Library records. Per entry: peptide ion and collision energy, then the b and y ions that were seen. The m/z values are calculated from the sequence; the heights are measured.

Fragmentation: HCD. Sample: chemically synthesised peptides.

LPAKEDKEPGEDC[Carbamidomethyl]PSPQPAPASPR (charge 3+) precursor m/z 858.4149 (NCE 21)
211.144;55 (b2+)
272.172;77 (y2+)
282.181;34 (b3+)
348.195;57 (y7++)
359.204;57 (y3+)
410.276;83 (b4+)
460.751;419 (y9++)
527.294;304 (y5+)
552.793;479 (y11++)
597.804;137 (b11++)
632.809;298 (y12++)
654.346;64 (b6+)
655.317;439 (b12++)
690.322;47 (y13++)
695.383;875 (y7+)
735.332;651 (b13++)
782.441;45 (b7+)
783.859;114 (b14++)
823.442;41 (y8+)
827.375;999 (b15++)
831.881;639 (y16++)
875.901;33 (b16++)
896.402;78 (y17++)
911.483;279 (b8+)
920.495;659 (y9+)
939.931;819 (b17++)
1007.527;68 (y10+)
1008.536;45 (b9+)
1017.963;51 (y19++)
1023.975;323 (b19++)
1082.484;88 (y20++)
1104.580;335 (y11+)
1151.536;61 (b22++)
1182.050;73 (y22++)
1264.610;147 (y12+)
1309.627;87 (b12+)
1379.637;44 (y13+)
1469.658;98 (b13+)
1653.742;67 (b15+)

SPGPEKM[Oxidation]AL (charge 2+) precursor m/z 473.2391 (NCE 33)
132.102;343 (y1+)
185.092;613 (b2+)
203.139;215 (y2+)
242.114;281 (b3+)
339.166;19 (b4+)
350.174;197 (y3+)
352.686;314 (y6++)
372.173;82 (b7++)
407.692;108 (b8++)
429.723;999 (y8++)
468.209;40 (b5+)
478.269;203 (y4+)
596.304;227 (b6+)
607.312;88 (y5+)
704.365;365 (y6+)
761.386;773 (y7+)
814.376;176 (b8+)
858.439;53 (y8+)

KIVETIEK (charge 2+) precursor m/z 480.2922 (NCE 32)
147.113;203 (y1+)
242.186;75 (b2+)
276.155;192 (y2+)
341.255;30 (b3+)
389.239;86 (y3+)
416.245;10 (y7++)
470.297;23 (b4+)
490.287;188 (y4+)
571.345;60 (b5+)
619.330;192 (y5+)
684.429;55 (b6+)
718.398;999 (y6+)
813.472;66 (b7+)
831.482;520 (y7+)

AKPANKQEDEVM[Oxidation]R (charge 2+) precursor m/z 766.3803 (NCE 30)
175.119;19 (y1+)
200.139;48 (b2+)
550.265;47 (y4+)
582.769;43 (y9++)
610.367;32 (b6+)
618.288;37 (y10++)
665.292;32 (y5+)
666.814;999 (y11++)
794.335;47 (y6+)
922.393;78 (y7+)
1050.488;30 (y8+)
1164.531;31 (y9+)
1332.621;100 (y11+)

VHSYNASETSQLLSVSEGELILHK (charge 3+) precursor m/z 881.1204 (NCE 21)
147.113;164 (y1+)
237.135;795 (b2+)
284.172;198 (y2+)
324.167;146 (b3+)
397.256;191 (y3+)
602.765;107 (b11++)
606.335;142 (y11++)
659.307;519 (b12++)
715.849;222 (b13++)
759.365;157 (b14++)
809.488;262 (y7+)
852.415;186 (b16++)
985.526;199 (y18++)
1021.044;100 (y19++)
1078.066;139 (y20++)
1123.053;117 (b21++)
1124.631;180 (y10+)
1159.597;116 (y21++)
1203.113;999 (y22++)
1211.663;418 (y11+)
1248.124;130 (b23++)
1317.607;89 (b12+)
1324.747;172 (y12+)

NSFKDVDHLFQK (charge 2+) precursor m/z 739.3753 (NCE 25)
147.113;192 (y1+)
202.082;232 (b2+)
275.171;395 (y2+)
349.151;374 (b3+)
422.240;616 (y3+)
472.217;151 (b8++)
477.246;60 (b4+)
528.759;91 (b9++)
535.324;215 (y4+)
565.304;280 (y9++)
592.273;332 (b5+)
602.293;260 (b10++)
638.838;658 (y10++)
666.323;736 (b11++)
672.383;999 (y5+)
682.354;481 (y11++)
691.341;197 (b6+)
787.410;296 (y6+)
806.368;803 (b7+)
886.478;259 (y7+)
943.427;199 (b8+)
1001.505;878 (y8+)
1056.511;455 (b9+)
1129.600;412 (y9+)
1203.579;425 (b10+)
1276.668;138 (y10+)
1331.638;103 (b11+)

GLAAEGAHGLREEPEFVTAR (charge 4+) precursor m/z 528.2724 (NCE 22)
171.113;95 (b2+)
223.640;4 (y4++)
242.150;19 (b3+)
297.174;10 (y5++)
347.204;30 (y3+)
446.272;20 (y4+)
514.267;9 (y13+++)
556.953;25 (y15+++)
593.341;19 (y5+)
599.967;51 (y16+++)
623.646;189 (y17+++)
646.323;16 (b13++)
647.326;999 (y18+++)
702.367;10 (y12++)
759.371;67 (b15++)
770.897;12 (y13++)
819.436;5 (y7+)
832.905;37 (b16++)

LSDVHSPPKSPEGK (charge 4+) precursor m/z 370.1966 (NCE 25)
147.113;37 (y1+)
204.134;150 (y2+)
215.618;76 (y4++)
259.134;86 (y5++)
276.642;40 (b5++)
388.212;199 (y11+++)
420.235;118 (y8++)
426.554;158 (y12+++)
430.230;173 (y4+)
455.565;999 (y13+++)
463.751;155 (y9++)
517.262;186 (y5+)
532.280;130 (y10++)
581.814;43 (y11++)
639.328;53 (y12++)
645.357;44 (y6+)
742.409;52 (y7+)
839.462;59 (y8+)

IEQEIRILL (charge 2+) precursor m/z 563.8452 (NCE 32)
132.102;276 (y1+)
243.134;220 (b2+)
245.186;401 (y2+)
613.319;141 (b5+)
627.455;156 (y5+)
756.498;283 (y6+)
882.504;999 (b7+)
884.556;675 (y7+)
1013.599;318 (y8+)

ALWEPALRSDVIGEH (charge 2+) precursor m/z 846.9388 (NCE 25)
156.077;999 (y1+)
185.128;64 (b2+)
285.119;103 (y2+)
342.141;518 (y3+)
371.208;225 (b3+)
455.225;226 (y4+)
500.250;225 (b4+)
554.293;135 (y5+)
570.296;9 (b10++)
597.317;566 (y11++)
619.830;24 (b11++)
661.839;217 (y12++)
668.340;17 (b6+)
669.320;21 (y6+)
704.883;16 (b13++)
754.878;612 (y13++)
756.352;40 (y7+)
769.404;35 (b14++)
781.424;23 (b7+)
811.420;82 (y14++)
912.453;63 (y8+)
937.525;34 (b8+)
1024.557;23 (b9+)
1025.537;28 (y9+)
1096.575;34 (y10+)
1139.584;188 (b10+)
1193.627;679 (y11+)
1238.653;163 (b11+)
1322.670;131 (y12+)
1351.737;307 (b12+)
1408.758;100 (b13+)
1508.749;42 (y13+)
1537.801;513 (b14+)

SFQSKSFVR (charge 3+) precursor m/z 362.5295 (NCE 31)
175.119;423 (y1+)
235.108;130 (b2+)
274.187;177 (y2+)
318.695;52 (y5++)
362.211;132 (y6++)
421.256;291 (y3+)
508.288;999 (y4+)
636.383;301 (y5+)
723.415;433 (y6+)

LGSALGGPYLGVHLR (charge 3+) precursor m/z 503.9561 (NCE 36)
171.113;222 (b2+)
175.119;124 (y1+)
213.135;22 (y3++)
258.145;100 (b3+)
262.669;6 (y4++)
288.203;93 (y2+)
291.180;22 (y5++)
329.182;65 (b4+)
347.722;32 (y6++)
425.262;201 (y3+)
429.253;22 (y7++)
442.266;8 (b5+)
477.780;175 (y8++)
506.290;71 (y9++)
524.330;104 (y4+)
534.801;94 (y10++)
556.309;19 (b7+)
581.352;999 (y5+)
591.343;35 (y11++)
626.862;4 (y12++)
653.362;3 (b8+)
694.436;481 (y6+)
816.425;4 (b9+)
857.499;205 (y7+)
954.552;162 (y8+)
1011.573;102 (y9+)
1068.595;310 (y10+)
1181.679;24 (y11+)

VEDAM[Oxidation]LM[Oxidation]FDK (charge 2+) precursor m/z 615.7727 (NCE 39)
147.113;595 (y1+)
229.118;987 (b2+)
262.140;773 (y2+)
344.145;377 (b3+)
409.208;999 (y3+)
556.244;614 (y4+)
669.328;375 (y5+)
887.400;143 (y7+)
1002.427;150 (y8+)

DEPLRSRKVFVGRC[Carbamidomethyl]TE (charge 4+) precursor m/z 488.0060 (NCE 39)
148.060;375 (y1+)
245.077;146 (b2+)
249.108;62 (y2+)
409.139;24 (y3+)
427.728;23 (b7++)
491.775;58 (b8++)
514.295;190 (b13+++)
536.631;47 (y13+++)
541.309;33 (b9++)
565.240;40 (y4+)
567.639;31 (b14+++)
568.982;999 (y14+++)
611.997;57 (y15+++)
614.844;75 (b10++)
622.261;531 (y5+)
669.851;27 (y11++)
692.888;22 (b12++)
721.330;139 (y6+)
868.398;60 (y7+)